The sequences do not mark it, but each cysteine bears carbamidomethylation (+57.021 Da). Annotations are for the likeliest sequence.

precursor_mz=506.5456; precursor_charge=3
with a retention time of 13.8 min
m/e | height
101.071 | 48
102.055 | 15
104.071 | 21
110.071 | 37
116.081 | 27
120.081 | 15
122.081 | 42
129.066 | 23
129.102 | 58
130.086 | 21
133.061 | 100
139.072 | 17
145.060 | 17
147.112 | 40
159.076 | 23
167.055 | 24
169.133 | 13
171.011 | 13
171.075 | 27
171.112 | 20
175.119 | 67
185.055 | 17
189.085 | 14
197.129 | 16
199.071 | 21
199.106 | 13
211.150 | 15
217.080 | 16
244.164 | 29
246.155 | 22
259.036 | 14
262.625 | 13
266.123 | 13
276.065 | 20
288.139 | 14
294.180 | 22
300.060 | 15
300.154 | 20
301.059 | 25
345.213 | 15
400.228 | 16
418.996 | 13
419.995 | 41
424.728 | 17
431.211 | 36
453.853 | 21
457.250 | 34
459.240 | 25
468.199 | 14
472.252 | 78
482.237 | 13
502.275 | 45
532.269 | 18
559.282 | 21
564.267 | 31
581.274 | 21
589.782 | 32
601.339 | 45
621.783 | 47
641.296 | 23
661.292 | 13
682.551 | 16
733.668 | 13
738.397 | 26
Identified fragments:
- 175.119: y1 +R
- 502.275: y4 +NNV
- 601.339: y5 +V
- 738.397: y6 +H
- 564.267: y9^2 +M[Oxidation]NQ
- 621.783: y10^2 +D
- 468.199: y11^3 +C
- 276.065: b2 +DC
- 482.237: y8-17^2
- 532.269: y9-64^2
- 589.782: y10-64^2
- 101.071: imm(Q)
- 110.071: imm(H)
Proposed sequence: DCDM[Oxidation]NQHVNNVR - secure
Modified residues: oxidation on M4
Monoisotopic mass: 1516.6147 Da
Matched intensity: 27%
Backbone bonds with an ion: 7 of 11
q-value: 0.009
From protein: Acyl-[acyl-carrier-protein] hydrolase (AXG93_4284s1070, A0A176VS64)
Position in protein: 264-275
Stretches of unproven order: M4-Q6, N9-V11

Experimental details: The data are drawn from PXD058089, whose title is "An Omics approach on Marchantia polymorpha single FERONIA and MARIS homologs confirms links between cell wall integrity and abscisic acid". Derived from Marchantia polymorpha. Conditions of this sample: run type: fraction series; material: thallus with rhizoids; pooled conditions: Tak-1, Tak-2, Mpfer-1, Mpmri-1; extract: strong cation exchange fractionation; fraction: SCX fraction 6. The peptides come from proteins digested with trypsin. Mass spectrometer Q Exactive Plus, fragmentation HCD.